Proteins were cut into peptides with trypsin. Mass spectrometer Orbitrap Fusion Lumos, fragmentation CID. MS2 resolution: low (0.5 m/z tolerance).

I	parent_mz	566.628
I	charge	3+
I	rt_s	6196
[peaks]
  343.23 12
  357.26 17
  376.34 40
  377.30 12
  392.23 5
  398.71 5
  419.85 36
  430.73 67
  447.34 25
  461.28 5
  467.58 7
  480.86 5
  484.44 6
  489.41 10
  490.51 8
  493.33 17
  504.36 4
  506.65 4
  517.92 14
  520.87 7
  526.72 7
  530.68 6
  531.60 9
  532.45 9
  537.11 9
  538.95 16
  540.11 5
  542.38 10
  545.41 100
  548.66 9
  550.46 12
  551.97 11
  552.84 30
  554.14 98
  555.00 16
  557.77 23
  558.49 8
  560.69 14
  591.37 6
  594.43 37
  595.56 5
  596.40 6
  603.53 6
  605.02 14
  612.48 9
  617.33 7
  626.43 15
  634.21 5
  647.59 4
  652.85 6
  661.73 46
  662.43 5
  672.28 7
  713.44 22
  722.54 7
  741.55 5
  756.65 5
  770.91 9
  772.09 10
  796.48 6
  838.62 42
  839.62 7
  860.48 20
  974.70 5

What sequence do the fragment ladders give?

From precursor m/z 566.628 and charge 3+, the neutral mass comes to 1696.862 Da.

From a start of water plus a proton (19.018), the y ions read from the C-terminal end:
y1 376.34: +357.32 = K(+229.16)
y2 447.34: +71.00 = A
y3 594.43: +147.09 = F
y4 741.55: +147.12 = F
y5 838.62: +97.07 = P
From the last y ion up to MH+: 859.25 = a gap, left open

b ladder as read from the N-terminus, with a proton (1.007) as the base:
b(n) 713.44: +712.43 = a gap, left open
b(n) 860.48: +147.04 = a mass that would fit F, or M(+15.99)

These singly charged ions give only part of the sequence: (712.43 Da)(147.04 Da)PFFAK[+229.1629].

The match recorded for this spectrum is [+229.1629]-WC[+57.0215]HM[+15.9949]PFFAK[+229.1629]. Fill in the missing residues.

[+229.1629]-WC[+57.0215]H accounts for the 712.43 gap (calc. 712.332).
M[+15.9949] accounts for the 147.04 gap (calc. 147.035).
Total: 1696.862 Da calculated, 1696.862 Da from the precursor.

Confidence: 98%
Assigned peaks:
430.73  b4++
661.73  b8++
838.62  y5
376.34  y1
594.43  y3
419.85  y5++
552.84  b6++
447.34  y2
713.44  b3
860.48  b4
357.26  b3++
493.33  y6++
626.43  b7++
560.69  parent-H2O+++
377.30  y1 isotope
839.62  y5 isotope
595.56  y3 isotope
741.55  y4